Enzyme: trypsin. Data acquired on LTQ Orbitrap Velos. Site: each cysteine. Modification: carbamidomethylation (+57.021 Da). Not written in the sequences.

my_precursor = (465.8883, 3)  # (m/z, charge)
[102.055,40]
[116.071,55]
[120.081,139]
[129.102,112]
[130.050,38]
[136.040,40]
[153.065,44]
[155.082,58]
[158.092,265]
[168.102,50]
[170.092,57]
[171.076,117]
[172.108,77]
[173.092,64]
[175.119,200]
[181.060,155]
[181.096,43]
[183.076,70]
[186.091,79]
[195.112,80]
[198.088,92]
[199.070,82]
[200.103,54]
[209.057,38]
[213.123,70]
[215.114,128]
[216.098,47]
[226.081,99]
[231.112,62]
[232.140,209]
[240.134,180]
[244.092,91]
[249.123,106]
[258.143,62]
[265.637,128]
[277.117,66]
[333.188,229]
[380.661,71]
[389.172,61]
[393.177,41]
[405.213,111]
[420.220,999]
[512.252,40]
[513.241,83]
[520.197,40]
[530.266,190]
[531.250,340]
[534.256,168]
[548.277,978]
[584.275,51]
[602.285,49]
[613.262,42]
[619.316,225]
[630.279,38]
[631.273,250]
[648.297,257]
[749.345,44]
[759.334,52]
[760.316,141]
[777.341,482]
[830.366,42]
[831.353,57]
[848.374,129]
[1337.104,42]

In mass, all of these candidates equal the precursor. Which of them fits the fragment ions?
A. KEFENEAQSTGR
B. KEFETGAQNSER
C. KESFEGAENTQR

Candidate A: KEFENEAQSTGR. Match counts for b and y ions: 13 for A, 4 for B and 4 for C.

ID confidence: 0.99
Marked peaks: Imm-E at 102.055 | Imm-F at 120.081 | y1-NH3 at 158.092 | internal AQ-CO at 172.108 | y1 at 175.119 | internal QS-H2O at 198.088 | internal AQ at 200.103 | y2-NH3 at 215.114 | internal QS at 216.098 | internal EN-H2O at 226.081 | y2 at 232.140 | b2-H2O at 240.134 | internal EN at 244.092 | internal EF-CO at 249.123 | b2 at 258.143 | y5-H2O++ at 265.637 | internal EF at 277.117 | y3 at 333.188 | b6-NH3++ at 380.661 | b6++ at 389.172 | b3 at 405.213 | y4 at 420.220 | y5-H2O at 530.266 | y5-NH3 at 531.250 | b4 at 534.256 | y5 at 548.277 | y6-NH3 at 602.285 | y6 at 619.316 | b5-NH3 at 631.273 | b5 at 648.297 | a6 at 749.345 | b6-H2O at 759.334 | b6-NH3 at 760.316 | b6 at 777.341 | b7-H2O at 830.366 | b7-NH3 at 831.353 | b7 at 848.374